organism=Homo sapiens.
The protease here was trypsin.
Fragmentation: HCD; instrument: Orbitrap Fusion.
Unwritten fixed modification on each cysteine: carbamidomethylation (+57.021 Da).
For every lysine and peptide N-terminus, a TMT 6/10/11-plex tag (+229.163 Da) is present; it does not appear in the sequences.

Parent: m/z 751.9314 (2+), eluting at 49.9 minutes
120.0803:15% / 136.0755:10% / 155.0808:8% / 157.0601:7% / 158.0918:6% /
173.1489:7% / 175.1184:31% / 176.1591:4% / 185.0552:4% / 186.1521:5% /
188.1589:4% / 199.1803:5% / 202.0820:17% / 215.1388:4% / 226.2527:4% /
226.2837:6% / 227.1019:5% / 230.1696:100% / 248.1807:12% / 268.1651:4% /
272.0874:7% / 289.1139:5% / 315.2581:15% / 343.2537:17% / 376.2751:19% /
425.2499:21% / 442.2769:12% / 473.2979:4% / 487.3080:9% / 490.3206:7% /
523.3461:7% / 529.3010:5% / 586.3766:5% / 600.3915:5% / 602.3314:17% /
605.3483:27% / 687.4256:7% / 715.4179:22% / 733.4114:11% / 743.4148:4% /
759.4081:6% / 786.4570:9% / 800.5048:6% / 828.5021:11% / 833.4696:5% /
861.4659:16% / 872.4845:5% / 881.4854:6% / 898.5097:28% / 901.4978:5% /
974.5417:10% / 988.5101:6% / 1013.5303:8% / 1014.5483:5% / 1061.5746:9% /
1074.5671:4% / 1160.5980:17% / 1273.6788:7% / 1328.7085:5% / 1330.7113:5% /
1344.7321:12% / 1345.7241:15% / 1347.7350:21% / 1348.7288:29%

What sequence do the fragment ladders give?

Precursor m/z 751.9314 at 2+ works out to 1501.848 Da neutral mass.

The y ladder begins at 19.018 (water plus a proton) and is read from the C-terminus:
y1 175.1184: +156.1006 = R
y? 442.2769: +267.1585 = a gap of unknown composition
y? 529.3010: +87.0241 = S
y? 898.5097: +369.2087 = a gap of unknown composition
y? 1013.5303: +115.0206 = D
y? 1160.5980: +147.0677 = F
Delta mass, final y ion to intact peptide (MH+): 342.26 = L/I with the terminal +229.16

b-ion series, N-terminus onward, starting at 1.007 (a proton):
b1 343.2537: +342.2464 = L/I with the terminal +229.16
b2 490.3206: +147.0669 = F
b3 605.3483: +115.0277 = D
b4 733.4114: +128.0631 = Q
b5 861.4659: +128.0545 = Q
b6 974.5417: +113.0758 = L/I
b7 1061.5746: +87.0329 = S

Combined: LFDQQLS<267.1585>R. These steps give only the mass of each gap. Any L could be I.

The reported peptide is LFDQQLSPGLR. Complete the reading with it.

The gap of 267.1585 is PGL, calculated 267.158.
The peptide's calculated mass is 1501.846 Da.

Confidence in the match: 99%
Peak annotations:
* 175.1184 = y1
* 442.2769 = y4
* 529.3010 = y5
* 898.5097 = y8
* 1013.5303 = y9
* 1160.5980 = y10
* 343.2537 = b1
* 490.3206 = b2
* 605.3483 = b3
* 733.4114 = b4
* 861.4659 = b5
* 974.5417 = b6
* 1061.5746 = b7
* 158.0918 = y1-NH3
* 425.2499 = y4-NH3
* 881.4854 = y8-NH3
* 315.2581 = a1
* 833.4696 = a5
* 743.4148 = precursor-NH3++
* 268.1651 = int(PGL)
* 120.0803 = imm F
* 230.1696 = cleaved tag